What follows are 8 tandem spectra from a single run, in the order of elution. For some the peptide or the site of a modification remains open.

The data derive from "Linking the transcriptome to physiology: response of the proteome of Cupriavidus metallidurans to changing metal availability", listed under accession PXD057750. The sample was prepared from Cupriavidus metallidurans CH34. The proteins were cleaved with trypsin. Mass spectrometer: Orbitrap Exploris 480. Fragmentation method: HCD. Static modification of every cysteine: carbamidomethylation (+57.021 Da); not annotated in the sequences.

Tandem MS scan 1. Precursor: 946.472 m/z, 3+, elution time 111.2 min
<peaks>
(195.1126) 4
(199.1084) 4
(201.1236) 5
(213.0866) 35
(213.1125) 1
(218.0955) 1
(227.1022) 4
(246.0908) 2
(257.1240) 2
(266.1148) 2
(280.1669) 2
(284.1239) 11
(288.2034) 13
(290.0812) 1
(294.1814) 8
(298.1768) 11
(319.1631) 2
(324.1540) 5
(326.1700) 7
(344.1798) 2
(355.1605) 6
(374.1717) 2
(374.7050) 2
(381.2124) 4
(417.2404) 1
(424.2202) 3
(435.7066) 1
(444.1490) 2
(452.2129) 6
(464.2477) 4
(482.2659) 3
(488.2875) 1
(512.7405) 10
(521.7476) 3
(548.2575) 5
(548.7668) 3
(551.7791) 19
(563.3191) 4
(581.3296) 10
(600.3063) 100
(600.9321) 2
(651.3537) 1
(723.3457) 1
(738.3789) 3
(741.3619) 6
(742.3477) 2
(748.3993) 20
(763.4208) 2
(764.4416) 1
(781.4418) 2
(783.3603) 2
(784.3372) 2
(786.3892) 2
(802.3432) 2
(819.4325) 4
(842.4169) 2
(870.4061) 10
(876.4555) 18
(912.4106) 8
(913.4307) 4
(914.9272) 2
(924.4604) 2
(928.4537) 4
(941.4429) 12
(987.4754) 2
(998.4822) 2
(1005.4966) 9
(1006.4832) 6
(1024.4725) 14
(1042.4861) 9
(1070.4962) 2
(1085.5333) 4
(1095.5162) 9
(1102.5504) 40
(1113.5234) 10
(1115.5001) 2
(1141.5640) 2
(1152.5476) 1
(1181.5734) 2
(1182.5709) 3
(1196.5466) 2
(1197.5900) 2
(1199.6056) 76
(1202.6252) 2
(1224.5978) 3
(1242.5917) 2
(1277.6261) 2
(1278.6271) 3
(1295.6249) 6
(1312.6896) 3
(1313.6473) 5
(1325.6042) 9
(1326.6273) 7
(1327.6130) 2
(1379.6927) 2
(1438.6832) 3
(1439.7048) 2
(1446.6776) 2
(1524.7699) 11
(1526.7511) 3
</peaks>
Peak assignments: {"y11(2+)": 600.3063, "y11": 1199.6056, "y10": 1102.5504, "int. PD": 213.0866, "y6": 748.3993, "y10(2+)": 551.7791, "y8": 876.4555, "y2": 288.2034, "y14": 1524.7699, "int. APD": 284.1239, "b3": 298.1768, "b6": 581.3296, "y9": 1005.4966, "int. VPP": 294.1814, "int. PDI": 326.1700, "b13-18": 1295.6249, "int. PEGA": 355.1605, "int. PPEGA": 452.2129, "b2": 201.1236, "b13": 1313.6473, "int. PPE": 324.1540, "int. PE": 227.1022, "b6-18": 563.3191, "y7": 819.4325, "int. PPVS": 381.2124, "int. PE-28": 199.1084, "y10-17": 1085.5333, "int. PP": 195.1126, "b12-18": 1224.5978, "y12": 1312.6896, "y11-17": 1182.5709, "b8": 781.4418, "b3-18": 280.1669, "b12": 1242.5917, "y9-18": 987.4754, "b11": 1141.5640, "y6(2+)": 374.7050, "y5": 651.3537, "y3": 417.2404, "int. CE": 290.0812, "y4": 488.2875}
Plausible peptides: {"TVPPVSTVCEATAPDIPPEGAPYAELR": 0.98}
Bonds covered: 18 of 26; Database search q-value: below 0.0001

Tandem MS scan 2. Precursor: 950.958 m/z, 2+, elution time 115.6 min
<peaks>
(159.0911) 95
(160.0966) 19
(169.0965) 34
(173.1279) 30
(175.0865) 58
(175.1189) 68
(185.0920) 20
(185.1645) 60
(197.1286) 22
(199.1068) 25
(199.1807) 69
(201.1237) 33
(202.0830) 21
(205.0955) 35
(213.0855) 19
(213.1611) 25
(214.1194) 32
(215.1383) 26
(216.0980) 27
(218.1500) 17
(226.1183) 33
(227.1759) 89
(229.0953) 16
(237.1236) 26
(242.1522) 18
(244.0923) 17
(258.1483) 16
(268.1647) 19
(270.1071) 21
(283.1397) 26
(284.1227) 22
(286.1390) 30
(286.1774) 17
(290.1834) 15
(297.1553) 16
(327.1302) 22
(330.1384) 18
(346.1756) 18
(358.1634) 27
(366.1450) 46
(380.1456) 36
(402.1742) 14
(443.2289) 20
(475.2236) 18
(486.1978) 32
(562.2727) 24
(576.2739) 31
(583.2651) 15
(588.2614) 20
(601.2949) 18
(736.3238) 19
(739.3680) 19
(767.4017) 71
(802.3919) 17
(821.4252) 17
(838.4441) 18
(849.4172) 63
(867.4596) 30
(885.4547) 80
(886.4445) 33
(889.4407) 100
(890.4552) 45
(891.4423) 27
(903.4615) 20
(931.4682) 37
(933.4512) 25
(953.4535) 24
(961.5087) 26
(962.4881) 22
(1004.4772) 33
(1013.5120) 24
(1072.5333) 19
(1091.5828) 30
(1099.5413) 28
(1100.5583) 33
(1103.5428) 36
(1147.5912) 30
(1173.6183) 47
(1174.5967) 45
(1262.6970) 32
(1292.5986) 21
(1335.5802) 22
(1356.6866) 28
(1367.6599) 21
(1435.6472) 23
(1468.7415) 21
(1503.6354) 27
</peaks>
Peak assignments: {"y8": 889.4407, "W immonium": 159.0911, "y1": 175.1189, "y10": 1103.5428, "b2": 205.0955, "y9": 1004.4772, "y12": 1367.6599, "W immonium 13C": 160.0966}
Plausible peptides: {"FGVETTYVDGTDLAAWR": 0.90}
Bonds covered: 6 of 16; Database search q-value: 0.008

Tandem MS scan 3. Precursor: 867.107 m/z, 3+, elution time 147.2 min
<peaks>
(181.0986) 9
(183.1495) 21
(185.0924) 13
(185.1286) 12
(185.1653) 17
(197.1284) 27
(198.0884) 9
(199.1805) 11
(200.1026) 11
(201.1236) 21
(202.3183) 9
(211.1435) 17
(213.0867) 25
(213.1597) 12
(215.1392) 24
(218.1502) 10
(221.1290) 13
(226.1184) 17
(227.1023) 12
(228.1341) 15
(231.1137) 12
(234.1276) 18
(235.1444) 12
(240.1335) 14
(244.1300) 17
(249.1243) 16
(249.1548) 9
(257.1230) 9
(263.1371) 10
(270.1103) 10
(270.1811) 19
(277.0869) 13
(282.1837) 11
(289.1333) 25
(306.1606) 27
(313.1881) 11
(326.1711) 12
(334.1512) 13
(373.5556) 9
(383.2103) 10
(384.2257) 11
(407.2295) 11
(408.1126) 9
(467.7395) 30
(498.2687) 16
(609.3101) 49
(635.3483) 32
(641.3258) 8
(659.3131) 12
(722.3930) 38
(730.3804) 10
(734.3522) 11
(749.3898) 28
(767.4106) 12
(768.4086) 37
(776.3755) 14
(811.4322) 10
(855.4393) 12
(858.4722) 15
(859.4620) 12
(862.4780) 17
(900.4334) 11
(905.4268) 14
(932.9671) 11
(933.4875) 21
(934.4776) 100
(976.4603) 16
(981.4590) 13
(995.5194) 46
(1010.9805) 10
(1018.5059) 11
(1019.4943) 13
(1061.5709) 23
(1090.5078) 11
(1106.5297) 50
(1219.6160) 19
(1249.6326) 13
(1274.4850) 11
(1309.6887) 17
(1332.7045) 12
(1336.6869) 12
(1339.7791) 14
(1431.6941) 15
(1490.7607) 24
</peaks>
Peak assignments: {"y8": 934.4776, "y10": 1106.5297, "y5": 609.3101, "y6": 722.3930, "y8(2+)": 467.7395, "y14": 1490.7607, "b3": 270.1811, "y11": 1219.6160, "b12-18": 1249.6326, "int. PDL": 326.1711, "y12": 1332.7045, "int. GDP": 270.1103, "y3": 383.2103}
Plausible peptides: {"GLVYSVM(+15.99)ETLGTLIGDPDLPEHAR": 0.90}
Bonds covered: 9 of 23; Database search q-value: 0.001

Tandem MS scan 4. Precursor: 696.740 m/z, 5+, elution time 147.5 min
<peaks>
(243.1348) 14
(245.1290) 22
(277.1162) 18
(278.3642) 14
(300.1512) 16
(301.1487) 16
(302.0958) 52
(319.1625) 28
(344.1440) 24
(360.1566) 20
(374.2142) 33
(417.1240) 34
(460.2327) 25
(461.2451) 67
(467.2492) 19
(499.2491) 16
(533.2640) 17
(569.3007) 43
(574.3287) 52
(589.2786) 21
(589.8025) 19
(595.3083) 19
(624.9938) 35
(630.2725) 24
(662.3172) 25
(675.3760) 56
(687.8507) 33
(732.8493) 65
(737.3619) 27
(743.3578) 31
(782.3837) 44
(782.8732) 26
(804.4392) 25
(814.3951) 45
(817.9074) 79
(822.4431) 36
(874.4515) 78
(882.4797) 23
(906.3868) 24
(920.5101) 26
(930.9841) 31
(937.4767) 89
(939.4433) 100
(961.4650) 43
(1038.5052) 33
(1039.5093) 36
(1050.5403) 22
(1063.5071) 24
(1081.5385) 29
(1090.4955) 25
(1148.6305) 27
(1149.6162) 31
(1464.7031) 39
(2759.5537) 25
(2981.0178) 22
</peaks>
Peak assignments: {"y14(2+)": 817.9074, "y15(2+)": 874.4515, "y12(2+)": 732.8493, "b8": 814.3951, "y13(2+)": 782.3837, "y5": 569.3007, "b9": 961.4650, "y12": 1464.7031, "int. DADD": 417.1240, "y16(2+)": 930.9841, "b7": 743.3578, "y19(2+)": 1081.5385, "y3": 319.1625, "b10": 1090.4955, "int. DDL": 344.1440, "y9": 1063.5071, "b3": 300.1512, "y3-18": 301.1487}
Plausible peptides: {"ALDEKGEAFELDADDLLAVCIQHEIDHLDGK": 0.90}
Bonds covered: 14 of 30; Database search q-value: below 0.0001
Probable co-eluting peptide: GDVHGGTLMAVLDFTLSGAAR [z=3] - y4 374.2142, y5 461.2451, y6 574.3287, y7 675.3760, b8 737.3619, y8 822.4431, y9 937.4767, b11 1038.5052

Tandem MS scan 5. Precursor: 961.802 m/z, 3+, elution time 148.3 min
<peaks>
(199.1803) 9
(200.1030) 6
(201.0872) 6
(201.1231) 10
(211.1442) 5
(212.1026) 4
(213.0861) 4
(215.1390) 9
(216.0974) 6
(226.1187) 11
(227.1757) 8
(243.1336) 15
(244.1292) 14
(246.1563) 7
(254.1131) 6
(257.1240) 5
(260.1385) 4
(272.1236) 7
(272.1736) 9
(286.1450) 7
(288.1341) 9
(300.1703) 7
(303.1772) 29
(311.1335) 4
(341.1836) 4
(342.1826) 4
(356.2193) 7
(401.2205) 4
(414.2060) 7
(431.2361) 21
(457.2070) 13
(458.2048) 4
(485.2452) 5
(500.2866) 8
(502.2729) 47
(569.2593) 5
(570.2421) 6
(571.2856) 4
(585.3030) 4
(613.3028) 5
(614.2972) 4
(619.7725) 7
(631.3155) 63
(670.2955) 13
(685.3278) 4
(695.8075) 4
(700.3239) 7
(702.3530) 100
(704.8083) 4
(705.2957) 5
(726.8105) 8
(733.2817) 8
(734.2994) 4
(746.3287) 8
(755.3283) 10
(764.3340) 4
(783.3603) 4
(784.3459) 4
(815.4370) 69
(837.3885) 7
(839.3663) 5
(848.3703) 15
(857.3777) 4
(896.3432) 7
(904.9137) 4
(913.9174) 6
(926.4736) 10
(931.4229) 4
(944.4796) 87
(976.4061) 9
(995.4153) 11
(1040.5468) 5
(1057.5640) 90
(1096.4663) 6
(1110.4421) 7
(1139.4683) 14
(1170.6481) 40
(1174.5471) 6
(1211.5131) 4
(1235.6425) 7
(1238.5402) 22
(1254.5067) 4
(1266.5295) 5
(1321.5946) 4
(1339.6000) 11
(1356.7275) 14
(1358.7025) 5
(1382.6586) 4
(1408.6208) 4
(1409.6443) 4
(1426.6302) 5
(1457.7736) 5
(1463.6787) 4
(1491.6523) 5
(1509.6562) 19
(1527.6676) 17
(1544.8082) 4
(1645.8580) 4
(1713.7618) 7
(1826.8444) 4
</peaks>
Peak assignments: {"y7": 702.3530, "y10": 1057.5640, "y9": 944.4796, "y8": 815.4370, "y6": 631.3155, "y5": 502.2729, "y11": 1170.6481, "y3": 303.1772, "b10": 1238.5402, "y4": 431.2361, "b13-18": 1509.6562, "b13": 1527.6676, "b14-18(2+)": 848.3703, "int. LE": 243.1336, "y12": 1356.7275, "b9": 1139.4683, "b2": 244.1292, "b11(2+)": 670.2955, "int. DPPF": 457.2070, "b2-18": 226.1187, "y9-18": 926.4736, "b13-18(2+)": 755.3283, "int. VT": 201.1231, "int. WL-28": 272.1736, "b8": 976.4061, "int. LL-28": 199.1803, "int. TW": 288.1341, "int. LE-28": 215.1390, "int. PPFDM(+15.99)E": 733.2817, "int. LL": 227.1757, "y4-17": 414.2060, "y2": 246.1563, "int. AEA": 272.1236, "int. WL": 300.1703, "b6": 700.3239, "int. LLE": 356.2193, "b10(2+)": 619.7725, "int. AEA-18": 254.1131, "b9(2+)": 570.2421, "b15(2+)": 913.9174, "int. AE": 201.0872, "b10-64": 1174.5471, "int. AQ": 200.1030, "b12": 1426.6302, "y5-17": 485.2452, "int. AQG": 257.1240, "y6-18": 613.3028, "y13": 1457.7736, "y10-17": 1040.5468, "b12-17(2+)": 705.2957, "b13-64": 1463.6787, "b12-18(2+)": 704.8083, "int. TWL": 401.2205, "y14": 1544.8082, "y7-17": 685.3278, "b15": 1826.8444, "b5": 585.3030, "b14(2+)": 857.3777, "y15": 1645.8580, "b15-18(2+)": 904.9137, "b13(2+)": 764.3340, "b3": 341.1836, "int. TW-28": 260.1385, "int. DP": 213.0861, "int. PPF": 342.1826, "b12-18": 1408.6208}
Plausible peptides: {"KDPPFDM(+15.99)EYVTSTWLLELAEAQGAR": 0.99}
Bonds covered: 20 of 24; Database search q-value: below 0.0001

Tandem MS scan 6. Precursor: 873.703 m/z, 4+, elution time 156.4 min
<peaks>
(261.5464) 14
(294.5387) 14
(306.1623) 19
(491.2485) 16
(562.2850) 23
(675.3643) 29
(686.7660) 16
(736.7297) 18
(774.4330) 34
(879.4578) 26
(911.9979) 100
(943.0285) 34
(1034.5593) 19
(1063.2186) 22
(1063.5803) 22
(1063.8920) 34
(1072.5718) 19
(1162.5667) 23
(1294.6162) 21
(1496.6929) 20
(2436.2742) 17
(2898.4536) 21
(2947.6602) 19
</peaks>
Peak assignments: {"y8": 774.4330, "y7": 675.3643, "y6": 562.2850, "y11": 1162.5667, "b31(3+)": 1063.2186, "b25-17(2+)": 1294.6162, "b21(2+)": 1034.5593, "y5": 491.2485}
Plausible peptides: {"IRKPVIAAVAGYALGGGCELAMMCDIVIAADSAK": 0.60}

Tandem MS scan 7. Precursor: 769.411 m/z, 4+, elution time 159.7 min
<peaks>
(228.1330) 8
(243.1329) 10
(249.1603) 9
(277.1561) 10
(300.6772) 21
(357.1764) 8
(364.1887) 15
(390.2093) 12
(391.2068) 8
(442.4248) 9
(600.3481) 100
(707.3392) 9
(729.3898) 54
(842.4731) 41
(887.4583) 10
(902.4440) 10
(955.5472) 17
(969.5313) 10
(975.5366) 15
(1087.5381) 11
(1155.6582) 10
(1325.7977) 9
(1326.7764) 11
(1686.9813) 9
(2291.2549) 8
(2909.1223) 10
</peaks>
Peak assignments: {"y5": 600.3481, "y6": 729.3898, "y7": 842.4731, "y5(2+)": 300.6772, "y8": 955.5472, "b3": 364.1887, "y3": 390.2093, "int. LE": 243.1329, "b8-17": 887.4583, "int. IY": 277.1561, "int. IY-28": 249.1603, "int. LEN": 357.1764, "int. NL": 228.1330}
Plausible peptides: {"SIYLENLAYASASAASHGITVLIEPINTR": 0.90}
Bonds covered: 6 of 28; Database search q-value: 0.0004

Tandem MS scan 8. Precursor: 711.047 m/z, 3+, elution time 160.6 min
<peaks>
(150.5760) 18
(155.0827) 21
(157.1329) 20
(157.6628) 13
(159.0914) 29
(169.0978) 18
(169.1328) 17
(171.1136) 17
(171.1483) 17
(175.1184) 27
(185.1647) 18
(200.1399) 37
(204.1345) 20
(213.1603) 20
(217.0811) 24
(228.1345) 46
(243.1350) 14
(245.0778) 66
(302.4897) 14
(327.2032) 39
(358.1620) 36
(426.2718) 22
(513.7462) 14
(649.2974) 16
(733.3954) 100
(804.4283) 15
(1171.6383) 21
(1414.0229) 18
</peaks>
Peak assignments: {"y7": 733.3954, "b2": 245.0778, "b3": 358.1620, "y1": 175.1184, "a2": 217.0811, "int. LIAQ": 426.2718, "y8": 804.4283}
Plausible peptides: {"DELIAQLLGVM(+15.99)QAPVSGFAR": 0.90}
Bonds covered: 5 of 19; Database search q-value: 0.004